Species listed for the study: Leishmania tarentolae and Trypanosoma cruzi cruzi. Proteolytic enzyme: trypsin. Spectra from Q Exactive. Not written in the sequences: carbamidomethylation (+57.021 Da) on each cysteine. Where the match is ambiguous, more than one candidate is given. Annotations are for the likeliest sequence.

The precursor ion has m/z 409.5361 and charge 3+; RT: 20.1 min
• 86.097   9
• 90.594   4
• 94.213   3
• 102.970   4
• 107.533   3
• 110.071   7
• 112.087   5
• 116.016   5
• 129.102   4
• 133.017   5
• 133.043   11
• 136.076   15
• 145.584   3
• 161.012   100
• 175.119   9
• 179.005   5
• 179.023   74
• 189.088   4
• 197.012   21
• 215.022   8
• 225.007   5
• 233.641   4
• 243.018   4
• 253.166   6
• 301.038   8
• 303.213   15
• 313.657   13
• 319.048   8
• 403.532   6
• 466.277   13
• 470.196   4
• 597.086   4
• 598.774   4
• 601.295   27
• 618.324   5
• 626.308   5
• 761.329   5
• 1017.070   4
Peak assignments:
ion	m/z
y1+	175.119
y2+	303.213
y3+	466.277
y3++	233.641
y4+	626.308
y4++	313.657
b5+	601.295
b6+	761.329
b2-NH3+	253.166
p-H2O+++	403.532
imm. L/I	86.097
imm. R-NH3	112.087
imm. C(cam)	133.043
imm. Y	136.076
Assignment: LRSEDCYKR - 0.99
Formula: C50H83N17O17S
Calculated mass: 1225.5874 Da
Error: -0.7 ppm
Intensity explained: 33%
Precursor neutral mass: 1225.586 Da